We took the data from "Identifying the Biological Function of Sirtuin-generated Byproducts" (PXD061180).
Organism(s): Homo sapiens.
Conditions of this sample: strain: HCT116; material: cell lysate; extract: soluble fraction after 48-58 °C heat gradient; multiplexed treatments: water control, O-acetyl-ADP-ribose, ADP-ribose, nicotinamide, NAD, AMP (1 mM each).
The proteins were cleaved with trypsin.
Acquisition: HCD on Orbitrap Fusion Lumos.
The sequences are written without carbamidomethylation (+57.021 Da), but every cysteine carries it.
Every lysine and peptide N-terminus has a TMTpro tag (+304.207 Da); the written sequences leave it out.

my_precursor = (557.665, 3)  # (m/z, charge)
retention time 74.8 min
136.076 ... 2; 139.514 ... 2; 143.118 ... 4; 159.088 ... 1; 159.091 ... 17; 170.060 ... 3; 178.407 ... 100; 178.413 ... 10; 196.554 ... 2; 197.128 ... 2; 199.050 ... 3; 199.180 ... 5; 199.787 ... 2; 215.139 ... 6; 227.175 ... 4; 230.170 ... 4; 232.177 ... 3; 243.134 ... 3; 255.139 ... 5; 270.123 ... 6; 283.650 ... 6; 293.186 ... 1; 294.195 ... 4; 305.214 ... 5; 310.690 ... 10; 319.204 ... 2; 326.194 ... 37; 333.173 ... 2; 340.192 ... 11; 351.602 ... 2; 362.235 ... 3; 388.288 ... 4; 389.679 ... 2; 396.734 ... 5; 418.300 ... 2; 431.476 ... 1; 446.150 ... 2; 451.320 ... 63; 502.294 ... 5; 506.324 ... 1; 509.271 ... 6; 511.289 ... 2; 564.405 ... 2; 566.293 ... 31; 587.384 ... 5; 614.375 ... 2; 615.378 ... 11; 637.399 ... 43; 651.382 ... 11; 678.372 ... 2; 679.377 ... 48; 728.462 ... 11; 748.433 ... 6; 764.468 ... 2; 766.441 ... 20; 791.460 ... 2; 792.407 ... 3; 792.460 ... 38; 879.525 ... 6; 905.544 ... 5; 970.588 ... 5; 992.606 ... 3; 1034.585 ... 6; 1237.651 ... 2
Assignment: GM(ox)GILLEWK (almost certain)
Modifications: oxidation on M2 | Chemical formula: C65[13C]14H129N13[15N]4O19S | Monoisotopic mass: 1669.9722 Da | Bond coverage: 8 of 8 | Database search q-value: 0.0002 | Taxon: Homo sapiens | Measured neutral mass: 1669.973 Da
Fragment ions: imm(W) at 159.091 | internal-IL-CO at 199.180 | internal-LE-CO at 215.139 | internal-IL at 227.175 | internal-LE at 243.134 | tag ion at 305.214 | y2-NH3 2+ at 310.690 | y2 2+ at 319.204 | b1 at 362.235 | y1 at 451.320 | b3-CH4SO at 502.294 | b2 at 509.271 | b3 at 566.293 | b4-CH4SO at 615.378 | y2 at 637.399 | a4 at 651.382 | b4 at 679.377 | b5-CH4SO at 728.462 | y3-H2O at 748.433 | a5 at 764.468 | y3 at 766.441 | b5 at 792.460 | y4 at 879.525 | b6 at 905.544 | b7-CH4SO at 970.588 | y5 at 992.606 | b7 at 1034.585